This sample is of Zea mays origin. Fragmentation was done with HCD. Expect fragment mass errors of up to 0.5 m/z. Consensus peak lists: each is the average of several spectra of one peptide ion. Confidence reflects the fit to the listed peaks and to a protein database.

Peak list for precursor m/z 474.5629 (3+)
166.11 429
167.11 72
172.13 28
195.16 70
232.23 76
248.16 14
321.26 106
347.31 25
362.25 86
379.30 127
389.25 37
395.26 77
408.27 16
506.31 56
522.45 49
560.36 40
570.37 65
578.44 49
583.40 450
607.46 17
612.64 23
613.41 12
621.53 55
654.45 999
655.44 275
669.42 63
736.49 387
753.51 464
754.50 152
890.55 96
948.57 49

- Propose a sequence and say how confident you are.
  VM(ox)NNGHVAGFFGR
P(correct): 0.99
Other candidates: none

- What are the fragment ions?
  232.23 -> y2, 362.25 -> y3-NH3, 379.30 -> y3, 583.40 -> y5, 654.45 -> y6, 655.44 -> y6 isotope, 669.42 -> b6, 736.49 -> y7-NH3, 753.51 -> y7, 754.50 -> y7 isotope, 890.55 -> y8

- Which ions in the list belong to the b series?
  b6.

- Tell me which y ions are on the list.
  y2, y3, y5, y6, y7 and y8.

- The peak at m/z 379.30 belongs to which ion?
  m/z 379.30 corresponds to y3, i.e. the last 3 residues (FGR), charge 1+.